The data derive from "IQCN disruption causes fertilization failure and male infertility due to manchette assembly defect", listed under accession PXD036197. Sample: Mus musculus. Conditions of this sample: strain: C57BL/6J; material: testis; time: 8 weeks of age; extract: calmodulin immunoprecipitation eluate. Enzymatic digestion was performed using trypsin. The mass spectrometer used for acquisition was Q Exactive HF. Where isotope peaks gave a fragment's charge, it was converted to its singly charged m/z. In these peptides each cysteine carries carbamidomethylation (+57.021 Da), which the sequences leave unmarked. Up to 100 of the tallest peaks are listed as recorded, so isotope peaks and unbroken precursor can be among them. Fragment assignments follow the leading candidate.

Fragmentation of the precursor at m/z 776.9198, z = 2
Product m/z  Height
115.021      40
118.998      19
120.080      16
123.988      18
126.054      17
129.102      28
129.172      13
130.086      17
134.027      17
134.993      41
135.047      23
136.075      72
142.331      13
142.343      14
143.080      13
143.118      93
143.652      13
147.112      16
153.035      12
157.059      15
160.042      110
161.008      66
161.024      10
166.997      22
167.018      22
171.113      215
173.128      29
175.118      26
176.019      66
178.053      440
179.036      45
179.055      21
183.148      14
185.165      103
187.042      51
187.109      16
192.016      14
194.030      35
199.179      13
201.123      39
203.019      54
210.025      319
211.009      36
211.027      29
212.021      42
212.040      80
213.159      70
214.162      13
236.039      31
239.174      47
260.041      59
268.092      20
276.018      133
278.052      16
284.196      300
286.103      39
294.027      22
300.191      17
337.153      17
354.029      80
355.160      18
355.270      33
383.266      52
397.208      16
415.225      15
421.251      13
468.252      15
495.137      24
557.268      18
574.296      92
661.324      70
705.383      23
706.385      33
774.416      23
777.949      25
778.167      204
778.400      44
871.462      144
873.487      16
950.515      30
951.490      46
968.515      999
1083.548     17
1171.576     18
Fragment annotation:
143.118 a2
171.113 b2
173.128 internal LS-CO
175.118 y1
185.165 internal VL-CO
187.109 internal VS
201.123 internal LS
213.159 internal VL
214.162 internal VL iso1
284.196 b3
300.191 internal LVS
355.270 a4
383.266 b4
557.268 y5-NH3
574.296 y5
661.324 y6
774.416 y7
871.462 y8
950.515 y9-H2O
951.490 y9-NH3
968.515 y9
1083.548 y10
Ranking:
1. AVLVSDPPLSPTSNR: 99%
Mods: none
Elemental formula: C67H113N19O23
Explained intensity: 46%
From protein: Actin-like protein 7B (Actl7b, Q9QY83)
Organism: Mus musculus
Precursor neutral mass: 1551.825 Da
Specificity: one end was not made by the enzyme